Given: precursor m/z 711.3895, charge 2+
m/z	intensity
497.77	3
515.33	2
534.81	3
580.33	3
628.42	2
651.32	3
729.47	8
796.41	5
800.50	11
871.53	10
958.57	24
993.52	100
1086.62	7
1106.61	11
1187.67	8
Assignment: AYTQSAATLNLLR, very strong, 99%
Theoretical neutral mass: 1420.7674 Da
Precursor mass error: -2.1 ppm
Matched intensity: 38%
Cleavages seen: 8 of 12
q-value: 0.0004
Measured neutral mass: 1420.764 Da
Residues the ladder does not order: A1-Y2, N10-R13
Fragment annotation:
y4 515.33
y5 628.42
y6 729.47
y7 800.50
y8 871.53
y9 958.57
y10 1086.62
y11 1187.67
y10-H2O++ 534.81

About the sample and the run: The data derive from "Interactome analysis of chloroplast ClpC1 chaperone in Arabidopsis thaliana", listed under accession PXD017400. The sample was sourced from Arabidopsis thaliana. The sample: material: rosette leaf, StrepTactin affinity eluate. Digestion of the proteins employed trypsin. Source instrument: Q Exactive.